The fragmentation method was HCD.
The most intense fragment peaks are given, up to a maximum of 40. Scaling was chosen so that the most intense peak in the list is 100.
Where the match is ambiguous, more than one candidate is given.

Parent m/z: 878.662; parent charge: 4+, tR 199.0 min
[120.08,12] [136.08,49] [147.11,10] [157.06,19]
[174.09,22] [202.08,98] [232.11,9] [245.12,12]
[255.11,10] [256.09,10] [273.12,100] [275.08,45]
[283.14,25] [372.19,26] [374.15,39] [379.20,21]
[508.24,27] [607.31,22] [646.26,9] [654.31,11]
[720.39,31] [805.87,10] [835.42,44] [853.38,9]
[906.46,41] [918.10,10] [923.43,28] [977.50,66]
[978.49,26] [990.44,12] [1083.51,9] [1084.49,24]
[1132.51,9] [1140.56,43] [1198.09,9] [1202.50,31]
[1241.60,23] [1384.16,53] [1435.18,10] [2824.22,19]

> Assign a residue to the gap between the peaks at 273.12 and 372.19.
The interval measures 99.07 and matches valine (V), residue mass 99.07.

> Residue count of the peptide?
Number of residues: 32.

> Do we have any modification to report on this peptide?
Yes, the peptide carries carbamidomethylation on C6.

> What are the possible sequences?
NSAVNC(+57.02)VPLEDFGGHHPDPNLTYAADLVETMK (prob. 99%)

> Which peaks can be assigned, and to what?
imm F = 120.08; imm Y = 136.08; y1 = 147.11; a2 = 174.09; b2 = 202.08; a3 = 245.12; b3-H2O = 255.11; b3-NH3 = 256.09; b3 = 273.12; int(NC(+57.02)) = 275.08; b4 = 372.19; int(VNC(+57.02)) = 374.15; y3 = 379.20; y4 = 508.24; y5 = 607.31; b6 = 646.26; y6 = 720.39; y7 = 835.42; y8 = 906.46; y9 = 977.50; y20++ = 1083.51; y10 = 1140.56; y11 = 1241.60; y25++ = 1384.16

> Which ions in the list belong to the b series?
b2, b3, b4 and b6.

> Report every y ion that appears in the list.
y1, y3, y4, y5, y6, y7, y8, y9, y10, y11, y20 and y25.

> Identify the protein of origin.
Phosphoglucomutase-1 (PGM1, P36871), residues 246 to 277.

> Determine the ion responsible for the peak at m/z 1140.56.
m/z 1140.56 is due to y10, that is, the last 10 residues (YAADLVETMK), charge 1+.